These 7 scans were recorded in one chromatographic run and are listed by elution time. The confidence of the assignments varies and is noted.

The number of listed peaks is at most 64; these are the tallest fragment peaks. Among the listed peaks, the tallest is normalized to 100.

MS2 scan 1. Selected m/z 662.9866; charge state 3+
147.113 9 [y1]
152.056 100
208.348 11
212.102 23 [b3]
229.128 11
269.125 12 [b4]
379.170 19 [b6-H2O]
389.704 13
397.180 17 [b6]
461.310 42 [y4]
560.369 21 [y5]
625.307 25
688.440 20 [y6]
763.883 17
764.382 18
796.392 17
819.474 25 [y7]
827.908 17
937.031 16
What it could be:
1) GGPGGAGGGGGGPM(+15.99)GQMQVGK(+42.05)SK (very weak, 30%)
2) other (moderate, 70%)

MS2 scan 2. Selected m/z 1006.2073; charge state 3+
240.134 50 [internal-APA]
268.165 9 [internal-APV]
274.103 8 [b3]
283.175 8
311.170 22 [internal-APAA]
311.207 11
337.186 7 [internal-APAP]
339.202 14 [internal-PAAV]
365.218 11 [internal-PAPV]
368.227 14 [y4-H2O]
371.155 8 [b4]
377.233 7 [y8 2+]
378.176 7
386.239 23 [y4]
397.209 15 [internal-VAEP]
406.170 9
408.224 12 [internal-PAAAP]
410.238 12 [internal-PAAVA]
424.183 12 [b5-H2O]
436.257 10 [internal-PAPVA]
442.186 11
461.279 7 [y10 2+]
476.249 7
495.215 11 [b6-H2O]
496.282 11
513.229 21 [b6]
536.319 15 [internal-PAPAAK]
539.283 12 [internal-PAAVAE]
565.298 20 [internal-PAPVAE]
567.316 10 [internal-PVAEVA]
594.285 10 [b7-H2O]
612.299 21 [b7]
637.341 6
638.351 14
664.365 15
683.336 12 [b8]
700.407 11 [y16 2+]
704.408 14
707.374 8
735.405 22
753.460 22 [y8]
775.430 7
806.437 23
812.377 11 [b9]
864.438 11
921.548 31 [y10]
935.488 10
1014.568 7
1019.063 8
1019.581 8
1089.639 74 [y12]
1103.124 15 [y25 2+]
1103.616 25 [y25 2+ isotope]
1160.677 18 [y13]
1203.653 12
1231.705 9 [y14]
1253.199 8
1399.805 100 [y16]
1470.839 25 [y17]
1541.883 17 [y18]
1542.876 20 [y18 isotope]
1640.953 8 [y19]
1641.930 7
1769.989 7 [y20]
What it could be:
1) SDAPAAVAEPAPVAEVAAPAAAPAPAPAAKPAAK (very strong, 99%)

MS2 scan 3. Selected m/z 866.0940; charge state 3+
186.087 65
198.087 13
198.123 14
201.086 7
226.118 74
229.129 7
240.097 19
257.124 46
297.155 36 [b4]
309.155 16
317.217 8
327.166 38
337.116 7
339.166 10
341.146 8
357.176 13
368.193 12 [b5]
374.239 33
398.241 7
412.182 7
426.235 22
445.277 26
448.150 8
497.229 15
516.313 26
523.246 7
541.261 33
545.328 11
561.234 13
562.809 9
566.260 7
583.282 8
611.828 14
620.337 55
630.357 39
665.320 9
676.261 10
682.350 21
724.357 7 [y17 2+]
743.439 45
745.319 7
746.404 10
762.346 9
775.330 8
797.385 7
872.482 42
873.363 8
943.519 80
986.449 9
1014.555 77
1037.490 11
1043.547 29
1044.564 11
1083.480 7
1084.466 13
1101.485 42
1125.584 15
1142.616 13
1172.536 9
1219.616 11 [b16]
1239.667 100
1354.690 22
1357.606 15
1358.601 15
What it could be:
1) GAAPAAGAAPAAEAAAAGGGGETASSAKNAAK picked at isotope +1 (very weak, 30%)
2) GAAPAAGAAPAAEAAAAGGGGETASSAKN(+0.98)AAK (very weak, 25%)
3) other (weak, 45%)
Deamidation and a 13C precursor both add about 1 Da.

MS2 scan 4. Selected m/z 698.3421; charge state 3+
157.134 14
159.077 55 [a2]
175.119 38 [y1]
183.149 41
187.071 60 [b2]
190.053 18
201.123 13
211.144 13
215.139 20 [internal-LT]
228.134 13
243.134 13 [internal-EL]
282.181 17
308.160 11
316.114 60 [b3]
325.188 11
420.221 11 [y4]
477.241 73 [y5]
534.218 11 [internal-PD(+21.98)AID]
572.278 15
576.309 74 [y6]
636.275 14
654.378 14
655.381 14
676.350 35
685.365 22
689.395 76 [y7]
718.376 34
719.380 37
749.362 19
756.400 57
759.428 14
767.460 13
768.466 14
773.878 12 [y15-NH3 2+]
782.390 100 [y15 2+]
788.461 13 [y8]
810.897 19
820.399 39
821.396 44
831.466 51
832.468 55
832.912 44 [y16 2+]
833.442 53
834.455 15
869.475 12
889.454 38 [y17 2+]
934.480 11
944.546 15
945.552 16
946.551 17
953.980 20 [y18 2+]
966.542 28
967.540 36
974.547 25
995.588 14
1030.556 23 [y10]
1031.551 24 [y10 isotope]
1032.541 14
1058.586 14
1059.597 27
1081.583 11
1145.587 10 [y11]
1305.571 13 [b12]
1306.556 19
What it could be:
1) DAELTPDAIDQNVLVGGSTR with a sodium ion in place of a proton (+21.982 Da) (unlocalised) (strong, 90%)

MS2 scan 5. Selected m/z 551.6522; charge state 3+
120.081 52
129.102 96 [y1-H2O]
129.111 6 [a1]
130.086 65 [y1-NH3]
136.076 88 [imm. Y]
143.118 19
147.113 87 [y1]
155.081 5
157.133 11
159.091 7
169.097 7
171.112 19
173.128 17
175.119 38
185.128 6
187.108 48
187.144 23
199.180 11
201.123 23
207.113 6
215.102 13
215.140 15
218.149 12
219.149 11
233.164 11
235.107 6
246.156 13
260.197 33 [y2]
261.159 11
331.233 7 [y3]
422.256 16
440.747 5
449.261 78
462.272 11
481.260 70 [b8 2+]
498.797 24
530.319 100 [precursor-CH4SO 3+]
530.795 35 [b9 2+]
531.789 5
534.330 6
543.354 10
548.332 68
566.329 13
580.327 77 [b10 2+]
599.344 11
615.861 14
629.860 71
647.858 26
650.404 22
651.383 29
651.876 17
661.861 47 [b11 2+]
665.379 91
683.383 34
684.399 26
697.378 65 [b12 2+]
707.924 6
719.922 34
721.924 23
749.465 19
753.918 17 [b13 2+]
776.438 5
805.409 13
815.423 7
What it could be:
1) RK(+42.05)TVTAM(+15.99)DVVYALK (very weak, 35%)
2) other (moderate, 65%)

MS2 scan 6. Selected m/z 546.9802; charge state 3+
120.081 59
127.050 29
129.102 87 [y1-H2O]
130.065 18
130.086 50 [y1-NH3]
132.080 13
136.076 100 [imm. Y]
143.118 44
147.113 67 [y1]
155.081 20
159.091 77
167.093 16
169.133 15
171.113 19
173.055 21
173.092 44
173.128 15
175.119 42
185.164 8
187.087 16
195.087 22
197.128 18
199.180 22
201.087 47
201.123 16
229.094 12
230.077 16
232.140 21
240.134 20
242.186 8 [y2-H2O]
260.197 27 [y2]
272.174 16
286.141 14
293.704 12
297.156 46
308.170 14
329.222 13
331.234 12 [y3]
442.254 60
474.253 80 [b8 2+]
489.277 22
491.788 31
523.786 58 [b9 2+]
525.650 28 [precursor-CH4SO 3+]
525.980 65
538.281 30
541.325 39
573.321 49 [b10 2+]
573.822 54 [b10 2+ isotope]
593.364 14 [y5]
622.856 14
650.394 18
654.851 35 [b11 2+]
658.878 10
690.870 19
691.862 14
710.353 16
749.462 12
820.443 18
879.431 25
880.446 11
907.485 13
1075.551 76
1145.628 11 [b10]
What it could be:
1) RK(+28.03)TVTAM(+15.99)DVVYALK (very weak, 30%)
2) R(+28.03)KTVTAM(+15.99)DVVYALK (very weak, 5%)
3) other (moderate, 65%)
Localization is not certain.

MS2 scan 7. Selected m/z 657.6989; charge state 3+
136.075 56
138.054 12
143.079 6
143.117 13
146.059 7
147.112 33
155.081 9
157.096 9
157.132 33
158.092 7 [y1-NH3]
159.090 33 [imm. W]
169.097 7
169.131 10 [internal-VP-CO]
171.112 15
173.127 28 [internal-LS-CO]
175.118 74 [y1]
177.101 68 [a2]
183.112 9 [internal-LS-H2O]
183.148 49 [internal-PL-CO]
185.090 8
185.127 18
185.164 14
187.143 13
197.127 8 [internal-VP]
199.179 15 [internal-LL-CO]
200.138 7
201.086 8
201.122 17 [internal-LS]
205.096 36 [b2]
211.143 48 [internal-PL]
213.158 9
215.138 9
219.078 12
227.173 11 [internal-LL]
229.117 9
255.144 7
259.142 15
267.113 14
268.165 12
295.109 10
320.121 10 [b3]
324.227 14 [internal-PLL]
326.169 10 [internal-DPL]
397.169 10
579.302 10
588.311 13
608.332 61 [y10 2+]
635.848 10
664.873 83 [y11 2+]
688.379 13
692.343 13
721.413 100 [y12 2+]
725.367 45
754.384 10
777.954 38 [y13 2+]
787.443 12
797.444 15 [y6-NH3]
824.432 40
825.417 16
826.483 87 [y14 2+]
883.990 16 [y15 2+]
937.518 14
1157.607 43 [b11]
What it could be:
1) GFDPLLLSNTVPLRW(+15.99)AR (weak, 60%)
2) GFDPLLLSNTVP(+15.99)LRWAR (very weak, 10%)
3) other (very weak, 30%)
Localization is not certain.

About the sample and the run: The sample derives from Phaeocystis antarctica. The protease used was trypsin. The spectra were recorded on Q Exactive.